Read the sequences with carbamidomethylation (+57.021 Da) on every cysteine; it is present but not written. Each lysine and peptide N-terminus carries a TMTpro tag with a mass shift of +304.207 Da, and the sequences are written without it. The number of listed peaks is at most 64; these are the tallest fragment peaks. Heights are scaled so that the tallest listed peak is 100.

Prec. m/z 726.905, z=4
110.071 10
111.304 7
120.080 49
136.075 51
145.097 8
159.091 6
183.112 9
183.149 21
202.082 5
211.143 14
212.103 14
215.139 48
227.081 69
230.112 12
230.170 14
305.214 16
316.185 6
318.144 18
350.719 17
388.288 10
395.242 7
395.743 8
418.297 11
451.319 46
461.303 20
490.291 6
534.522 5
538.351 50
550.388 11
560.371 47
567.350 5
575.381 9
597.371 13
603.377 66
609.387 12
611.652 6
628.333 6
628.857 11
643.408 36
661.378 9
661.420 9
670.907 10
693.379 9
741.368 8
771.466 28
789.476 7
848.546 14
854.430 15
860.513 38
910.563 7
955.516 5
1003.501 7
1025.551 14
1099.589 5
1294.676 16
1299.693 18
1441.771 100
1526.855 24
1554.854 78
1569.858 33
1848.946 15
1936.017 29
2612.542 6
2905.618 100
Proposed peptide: GVVTQAVVYDPTRDELFTASK
Reliability: high, 90%
Modified residues: only the fixed ones
Molecular formula: C118[13C]14H212N28[15N]4O40
Cleavages seen: 8 of 20
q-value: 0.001
Precursor neutral mass: 2903.591 Da
Residues whose order the peaks leave open: G1-V2, V7-T18
Peaks accounted for:
110.071 10 n/a
111.304 7 n/a
120.080 49 immonium F
136.075 51 immonium Y
145.097 8 n/a
159.091 6 n/a
183.112 9 n/a
183.149 21 n/a
202.082 5 n/a
211.143 14 n/a
212.103 14 n/a
215.139 48 n/a
227.081 69 n/a
230.112 12 n/a
230.170 14 n/a
305.214 16 tag ion
316.185 6 n/a
318.144 18 n/a
350.719 17 n/a
388.288 10 n/a
395.242 7 n/a
395.743 8 n/a
418.297 11 n/a
451.319 46 y1
461.303 20 b2
490.291 6 n/a
534.522 5 n/a
538.351 50 y2
550.388 11 n/a
560.371 47 b3
567.350 5 n/a
575.381 9 n/a
597.371 13 n/a
603.377 66 n/a
609.387 12 y3
611.652 6 n/a
628.333 6 n/a
628.857 11 n/a
643.408 36 b4-H2O
661.378 9 n/a
661.420 9 b4
670.907 10 n/a
693.379 9 n/a
741.368 8 n/a
771.466 28 b5-H2O
789.476 7 b5
848.546 14 n/a
854.430 15 n/a
860.513 38 b6
910.563 7 n/a
955.516 5 n/a
1003.501 7 n/a
1025.551 14 n/a
1099.589 5 n/a
1294.676 16 n/a
1299.693 18 n/a
1441.771 100 n/a
1526.855 24 n/a
1554.854 78 n/a
1569.858 33 n/a
1848.946 15 n/a
1936.017 29 n/a
2612.542 6 n/a
2905.618 100 n/a

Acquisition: Peptides were generated by digestion with trypsin. Data were collected on Orbitrap Exploris 480. Processing: isotope clusters collapsed and converted to charge 1; other peaks left as measured.